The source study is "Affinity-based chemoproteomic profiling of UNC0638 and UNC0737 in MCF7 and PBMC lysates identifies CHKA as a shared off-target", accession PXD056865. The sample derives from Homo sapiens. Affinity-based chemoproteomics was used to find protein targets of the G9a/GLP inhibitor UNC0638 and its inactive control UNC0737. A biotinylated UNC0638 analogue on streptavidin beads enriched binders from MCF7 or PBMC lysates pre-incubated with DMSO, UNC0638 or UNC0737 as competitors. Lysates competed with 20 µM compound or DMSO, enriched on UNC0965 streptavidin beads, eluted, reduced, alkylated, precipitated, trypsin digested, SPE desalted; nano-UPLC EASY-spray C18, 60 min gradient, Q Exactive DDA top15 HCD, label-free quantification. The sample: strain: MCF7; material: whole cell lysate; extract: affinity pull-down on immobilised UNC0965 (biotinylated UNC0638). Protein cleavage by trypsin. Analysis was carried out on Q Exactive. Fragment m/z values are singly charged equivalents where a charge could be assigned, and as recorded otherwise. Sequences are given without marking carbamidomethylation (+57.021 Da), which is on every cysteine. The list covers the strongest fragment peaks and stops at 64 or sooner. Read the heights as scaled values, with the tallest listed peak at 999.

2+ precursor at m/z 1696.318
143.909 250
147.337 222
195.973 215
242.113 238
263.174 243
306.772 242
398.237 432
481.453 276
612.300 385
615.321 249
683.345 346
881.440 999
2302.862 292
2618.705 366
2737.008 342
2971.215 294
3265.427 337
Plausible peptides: {"(ac)-AAGVEAAAEVAATEIKMEEESGAPGVPSGNGAPGPK": 0.60, "another sequence or form": 0.40}
Explained peaks:
mz,ion
881.440,y10
398.237,y4
612.300,b7
683.345,b8
242.113,b3